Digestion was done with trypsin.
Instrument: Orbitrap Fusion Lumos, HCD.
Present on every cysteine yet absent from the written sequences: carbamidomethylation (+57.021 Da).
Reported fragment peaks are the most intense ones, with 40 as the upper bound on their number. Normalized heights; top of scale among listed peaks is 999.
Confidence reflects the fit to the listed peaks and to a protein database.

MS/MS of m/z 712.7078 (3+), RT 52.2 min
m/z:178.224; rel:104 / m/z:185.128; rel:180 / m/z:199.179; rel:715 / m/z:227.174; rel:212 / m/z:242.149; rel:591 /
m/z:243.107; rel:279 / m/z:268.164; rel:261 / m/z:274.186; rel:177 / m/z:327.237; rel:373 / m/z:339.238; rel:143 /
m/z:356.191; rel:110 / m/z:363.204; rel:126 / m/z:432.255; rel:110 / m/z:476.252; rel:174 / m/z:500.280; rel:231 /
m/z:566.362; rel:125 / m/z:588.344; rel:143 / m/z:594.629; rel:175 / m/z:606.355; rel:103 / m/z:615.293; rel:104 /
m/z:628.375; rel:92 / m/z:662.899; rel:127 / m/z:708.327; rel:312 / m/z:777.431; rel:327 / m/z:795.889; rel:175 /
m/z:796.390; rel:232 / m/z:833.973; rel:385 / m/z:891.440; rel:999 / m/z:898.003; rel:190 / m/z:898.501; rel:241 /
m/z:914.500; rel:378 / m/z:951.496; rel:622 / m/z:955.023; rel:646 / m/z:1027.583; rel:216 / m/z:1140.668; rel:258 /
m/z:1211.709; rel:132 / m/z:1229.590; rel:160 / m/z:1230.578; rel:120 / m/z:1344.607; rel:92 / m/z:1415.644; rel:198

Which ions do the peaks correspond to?
mz,ion
185.128,b2+
242.149,b3+
268.164,internal GLP
363.204,y7++
432.255,y4+
476.252,y9++
588.344,y6+
615.293,y11++
708.327,y13++
891.440,y17++
951.496,y9+
1229.590,y11+
1344.607,y12+
1415.644,y13+

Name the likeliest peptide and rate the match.
LAGLPGLVADYDPEHGVAVSR (0.99)
Further peaks fit a co-eluting peptide: LINGAINDLALITGQKPEVR, 3+, precursor 712.41. Ions: b2+ 227.174, y2+ 274.186, y4+ 500.280, y5+ 628.375, y8+ 914.500, y9+ 1027.583, y10+ 1140.668, y11+ 1211.709